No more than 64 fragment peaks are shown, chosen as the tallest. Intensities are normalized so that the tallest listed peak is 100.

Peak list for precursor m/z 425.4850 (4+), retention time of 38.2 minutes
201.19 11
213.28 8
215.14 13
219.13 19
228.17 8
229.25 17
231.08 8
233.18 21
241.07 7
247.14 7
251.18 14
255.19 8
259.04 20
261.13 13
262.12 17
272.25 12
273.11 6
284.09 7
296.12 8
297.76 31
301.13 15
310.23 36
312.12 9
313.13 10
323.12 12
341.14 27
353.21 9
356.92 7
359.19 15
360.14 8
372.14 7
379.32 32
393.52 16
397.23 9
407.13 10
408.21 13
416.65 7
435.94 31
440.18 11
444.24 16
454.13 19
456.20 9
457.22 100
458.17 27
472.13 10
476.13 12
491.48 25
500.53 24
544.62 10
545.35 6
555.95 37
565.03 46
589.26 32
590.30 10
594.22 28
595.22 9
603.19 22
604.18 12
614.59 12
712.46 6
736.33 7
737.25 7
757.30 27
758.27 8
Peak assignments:
- 457.22: y4
- 229.25: y4++
- 594.22: y5
- 297.76: y5++
- 757.30: y6
- 379.32: y6++
- 435.94: y7++
- 500.53: y8++
- 565.03: y9++
- 614.59: y10++
- 272.25: b3
- 359.19: b4
- 472.13: b5
- 440.18: y4-NH3
- 341.14: b4-H2O
- 454.13: b5-H2O
- 458.17: y4 isotope
- 595.22: y5 isotope
- 758.27: y6 isotope
Rank 1: IGTSIVEEIYHPGKR (99%)
PTMs: none; Bond coverage: 9 of 14

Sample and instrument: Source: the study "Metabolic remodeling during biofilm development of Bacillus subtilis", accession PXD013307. Species: Bacillus subtilis subsp. subtilis NCIB 3610 = ATCC 6051 = DSM 10. Sample details: strain: NCIB 3610; material: pellicle biofilm cells; time: 32 h. The peptides result from digestion with trypsin. The data were collected using HCD fragmentation. Fragment m/z values are accurate only to about 0.5.